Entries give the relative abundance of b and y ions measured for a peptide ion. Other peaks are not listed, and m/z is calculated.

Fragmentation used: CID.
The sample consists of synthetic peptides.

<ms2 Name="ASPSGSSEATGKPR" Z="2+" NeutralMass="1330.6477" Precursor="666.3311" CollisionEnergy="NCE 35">
<mz>272.172 400.267 457.288 495.254 558.336 587.297 629.373 630.813 758.416 774.326 845.448 875.374 932.480 989.501 1060.491 1076.533 1173.586</mz>
<intensity>9.00 1.00 6.00 2.00 5.00 100.00 6.00 6.00 3.00 1.00 5.00 1.00 3.00 3.00 5.00 2.00 2.00</intensity>
<ion>"y2" "y3" "y4" "y10 2+" "y5" "y12 2+" "y6" "y13 2+" "y7" "b9" "y8" "b10" "y9" "y10" "b12" "y11" "y12"</ion>
</ms2>

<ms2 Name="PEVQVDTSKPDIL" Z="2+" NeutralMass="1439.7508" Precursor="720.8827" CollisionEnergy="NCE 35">
<mz>227.103 245.186 326.171 336.700 454.230 457.266 492.753 541.280 553.298 558.301 585.361 598.793 607.835 655.335 668.325 672.393 769.373 773.440 856.405 888.467 984.500 987.536 1081.552 1115.594 1196.579 1214.663 1309.663 1343.705</mz>
<intensity>22.00 4.00 50.00 1.00 56.98 50.00 4.00 14.00 56.01 1.00 28.00 42.99 4.00 41.99 54.98 23.00 20.00 49.00 41.99 100.00 81.01 62.99 1.00 34.01 12.00 40.99 3.00 3.00</intensity>
<ion>"b2" "y2" "b3" "y6 2+" "b4" "y4" "b9 2+" "b10 2+" "b5" "y10 2+" "y5" "b11 2+" "y11 2+" "b12 2+" "b6" "y6" "b7" "y7" "b8" "y8" "b9" "y9" "b10" "y10" "b11" "y11" "b12" "y12"</ion>
</ms2>

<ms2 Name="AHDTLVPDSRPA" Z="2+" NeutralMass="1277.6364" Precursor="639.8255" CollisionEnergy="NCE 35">
<mz>187.108 209.103 324.130 343.209 367.695 425.178 427.740 430.241 478.264 538.262 545.268 546.775 595.302 604.307 734.383 741.389 849.410 854.473 936.442 955.521 1070.548 1092.543</mz>
<intensity>2.38 13.10 11.90 5.95 2.38 14.28 2.38 100.00 1.19 41.67 11.90 9.52 14.28 13.10 19.04 47.61 14.28 14.28 2.38 22.62 33.33 3.57</intensity>
<ion>"y2" "b2" "b3" "y3" "b7 2+" "b4" "y8 2+" "y4" "y9 2+" "b5" "y5" "b10 2+" "b11 2+" "y11 2+" "b7" "y7" "b8" "y8" "b9" "y9" "y10" "b10"</ion>
</ms2>

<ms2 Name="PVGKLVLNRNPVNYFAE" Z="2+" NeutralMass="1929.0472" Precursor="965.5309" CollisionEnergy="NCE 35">
<mz>366.166 382.245 495.329 529.229 546.338 594.397 612.294 643.272 644.398 701.420 707.481 718.370 742.341 774.912 782.952 821.524 839.393 856.486 867.470 892.004 917.005 953.436 977.625 1091.668 1109.537 1188.721 1223.580 1287.790 1336.664 1401.833 1435.733 1548.817 1564.896</mz>
<intensity>1.00 6.00 5.00 3.00 2.00 13.00 2.00 5.00 5.00 13.00 12.00 4.00 3.00 11.00 26.00 7.00 24.00 100.00 10.00 39.99 3.00 2.00 11.00 38.99 9.00 3.00 16.00 27.00 17.00 11.00 12.00 8.00 2.00</intensity>
<ion>"y3" "b4" "b5" "y4" "b10 2+" "b6" "y10 2+" "y5" "b12 2+" "b13 2+" "b7" "y12 2+" "y6" "y13 2+" "b14 2+" "b8" "y7" "b15 2+" "y15 2+" "b16 2+" "y16 2+" "y8" "b9" "b10" "y9" "b11" "y10" "b12" "y11" "b13" "y12" "y13" "b14"</ion>
</ms2>

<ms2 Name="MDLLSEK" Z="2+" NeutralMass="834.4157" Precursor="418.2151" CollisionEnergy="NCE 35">
<mz>147.113 247.075 276.155 295.181 352.695 360.159 363.187 473.243 476.271 560.275 589.356 689.317 704.383</mz>
<intensity>4.00 50.98 2.00 2.00 1.00 25.00 34.01 8.00 37.01 5.00 99.02 3.00 100.00</intensity>
<ion>"y1" "b2" "y2" "y5 2+" "y6 2+" "b3" "y3" "b4" "y4" "b5" "y5" "b6" "y6"</ion>
</ms2>

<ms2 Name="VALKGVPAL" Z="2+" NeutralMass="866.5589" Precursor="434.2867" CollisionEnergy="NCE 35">
<mz>132.102 171.113 203.139 284.197 300.192 333.221 349.234 368.739 384.753 399.260 412.292 456.282 469.313 568.382 584.377 665.434 697.461 736.472 768.498</mz>
<intensity>15.00 10.00 5.00 3.00 99.02 18.01 3.00 33.01 2.00 2.00 26.00 3.00 1.00 100.00 10.00 4.00 36.01 68.02 5.00</intensity>
<ion>"y1" "b2" "y2" "b3" "y3" "b7 2+" "y7 2+" "b8 2+" "y8 2+" "y4" "b4" "y5" "b5" "b6" "y6" "b7" "y7" "b8" "y8"</ion>
</ms2>

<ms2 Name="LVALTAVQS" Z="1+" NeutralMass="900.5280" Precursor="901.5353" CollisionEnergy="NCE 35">
<mz>284.197 397.281 498.329 505.262 569.366 618.346 668.434 689.383 796.493</mz>
<intensity>2.00 2.00 7.00 6.00 62.01 6.00 100.00 9.00 70.02</intensity>
<ion>"b3" "b4" "b5" "y5" "b6" "y6" "b7" "y7" "b8"</ion>
</ms2>

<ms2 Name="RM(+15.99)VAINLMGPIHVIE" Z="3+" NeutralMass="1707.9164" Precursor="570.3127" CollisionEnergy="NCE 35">
<mz>261.145 351.192 354.208 382.719 407.734 448.239 473.254 474.249 497.272 501.765 504.781 550.291 561.802 587.333 606.833 675.363 701.376 703.397 707.409 724.897 764.430 776.915 781.439 814.460 895.471 945.501</mz>
<intensity>3.00 1.00 4.00 3.00 20.00 5.00 18.01 4.00 4.00 15.00 7.00 5.00 9.00 2.00 2.00 4.00 5.00 1.00 9.00 26.00 21.00 2.00 100.00 9.00 6.00 2.00</intensity>
<ion>"y2" "b6 2+" "y6 2+" "y7 2+" "b7 2+" "y8 2+" "b8 2+" "b4" "y4" "b9 2+" "y9 2+" "b10 2+" "y10 2+" "b5" "b11 2+" "b12 2+" "b6" "y13 2+" "y6" "b13 2+" "y7" "y14 2+" "b14 2+" "b7" "y8" "b8"</ion>
</ms2>

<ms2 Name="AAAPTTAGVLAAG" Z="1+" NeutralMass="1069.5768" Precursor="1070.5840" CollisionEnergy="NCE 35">
<mz>487.287 584.304 641.325 740.394 853.478 857.473 924.515 928.510 995.552 999.547</mz>
<intensity>1.00 6.00 3.00 16.00 37.99 13.00 56.01 6.00 100.00 2.00</intensity>
<ion>"y6" "b7" "b8" "b9" "b10" "y10" "b11" "y11" "b12" "y12"</ion>
</ms2>

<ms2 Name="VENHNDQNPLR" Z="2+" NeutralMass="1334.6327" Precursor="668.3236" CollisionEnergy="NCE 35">
<mz>229.118 288.203 343.161 385.256 476.199 480.220 497.247 499.299 554.268 594.263 618.789 627.357 709.290 742.384 837.349 856.427 951.391 993.486 1048.444 1107.529 1161.528</mz>
<intensity>2.00 1.00 2.00 23.00 2.00 11.00 37.01 13.00 100.00 10.00 16.00 52.00 32.01 24.00 10.00 62.01 21.00 16.00 1.00 9.00 12.00</intensity>
<ion>"b2" "y2" "b3" "y3" "b8 2+" "b4" "y8 2+" "y4" "y9 2+" "b5" "y10 2+" "y5" "b6" "y6" "b7" "y7" "b8" "y8" "b9" "y9" "b10"</ion>
</ms2>

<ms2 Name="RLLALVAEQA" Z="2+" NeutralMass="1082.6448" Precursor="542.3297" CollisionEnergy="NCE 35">
<mz>218.114 284.202 333.737 347.156 369.255 383.277 418.193 433.777 454.314 497.806 517.262 567.398 630.346 666.466 701.383 737.503 814.467 866.546 994.604</mz>
<intensity>13.00 1.00 4.00 7.00 15.00 8.00 34.01 52.98 12.00 100.00 24.00 40.99 6.00 83.01 5.00 43.99 3.00 43.99 1.00</intensity>
<ion>"y2" "b5 2+" "b6 2+" "y3" "b7 2+" "b3" "y4" "b8 2+" "b4" "b9 2+" "y5" "b5" "y6" "b6" "y7" "b7" "y8" "b8" "b9"</ion>
</ms2>

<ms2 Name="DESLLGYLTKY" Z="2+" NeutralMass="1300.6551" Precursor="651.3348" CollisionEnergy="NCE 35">
<mz>245.077 310.176 332.109 344.189 411.224 445.193 485.784 524.308 529.300 558.277 560.798 615.298 687.371 744.393 778.362 857.477 891.446 970.561 992.494 1057.593 1120.589</mz>
<intensity>6.00 20.00 5.00 4.00 18.99 8.00 2.00 22.00 3.00 45.00 70.02 17.00 16.00 54.00 60.99 32.01 39.99 3.00 100.00 18.01 98.00</intensity>
<ion>"b2" "y2" "b3" "y5 2+" "y3" "b4" "y8 2+" "y4" "y9 2+" "b5" "b10 2+" "b6" "y5" "y6" "b7" "y7" "b8" "y8" "b9" "y9" "b10"</ion>
</ms2>